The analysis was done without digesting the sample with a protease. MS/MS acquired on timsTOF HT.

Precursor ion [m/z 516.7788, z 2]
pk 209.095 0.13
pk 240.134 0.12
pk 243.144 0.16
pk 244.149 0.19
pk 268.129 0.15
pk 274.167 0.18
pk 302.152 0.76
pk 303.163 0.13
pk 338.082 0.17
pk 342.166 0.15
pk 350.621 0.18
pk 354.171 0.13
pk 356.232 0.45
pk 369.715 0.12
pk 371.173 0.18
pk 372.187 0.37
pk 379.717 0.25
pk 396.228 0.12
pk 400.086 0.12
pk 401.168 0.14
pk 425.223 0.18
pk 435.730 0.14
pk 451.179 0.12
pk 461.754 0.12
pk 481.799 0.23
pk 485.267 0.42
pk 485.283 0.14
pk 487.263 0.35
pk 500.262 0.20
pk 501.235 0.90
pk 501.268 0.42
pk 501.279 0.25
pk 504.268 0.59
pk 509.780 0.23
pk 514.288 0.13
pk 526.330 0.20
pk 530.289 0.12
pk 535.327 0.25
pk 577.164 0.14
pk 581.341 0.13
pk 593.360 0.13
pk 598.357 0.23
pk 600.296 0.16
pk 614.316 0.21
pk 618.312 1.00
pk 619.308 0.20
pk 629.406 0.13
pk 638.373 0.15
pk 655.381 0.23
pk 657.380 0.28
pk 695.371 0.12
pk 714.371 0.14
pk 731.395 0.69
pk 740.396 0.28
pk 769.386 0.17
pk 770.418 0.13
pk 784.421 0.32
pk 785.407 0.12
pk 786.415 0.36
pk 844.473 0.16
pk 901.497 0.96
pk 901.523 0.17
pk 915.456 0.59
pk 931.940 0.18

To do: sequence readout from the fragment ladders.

The precursor's neutral mass is 1031.543 Da, given m/z 516.7788 and charge 2+.

Stepping through the y ions from the C-terminus, beginning from water plus a proton (19.018):
y(n) 504.268: +485.250 = an open gap
y(n) 618.312: +114.044 = N
y(n) 731.395: +113.083 = L/I
y(n) 844.473: +113.078 = L/I
y(n) 901.497: +57.024 = G
Subtract the last y ion from the whole peptide (MH+): 131.05 = M

b series | from N-terminus | start H+ (1.007):
b(n) 302.152: +301.145 = an open gap
b(n) 657.380: +355.228 = an open gap
b(n) 786.415: +129.035 = E
b(n) 915.456: +129.041 = E
Final b -> MH+ less water: 99.08 = V

Given the precursor mass, the b ion at 657.380 and the y ion at 504.268 break bonds that are 128.09 apart: K

Answer: the peptide is MGLINKEEV, with calculated mass 1031.532 Da. Note that the steps do not separate L from I.

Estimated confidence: probable, 90%
Peak labels: 618.31 y5, 901.50 y8, 302.15 b3, 731.40 y6, 915.46 b8, 504.27 y4, 485.27 int. INKE, 372.19 int. NKE, 786.42 b7, 657.38 b6, 769.39 b7-17, 844.47 y7, 600.30 y5-18, 714.37 y6-17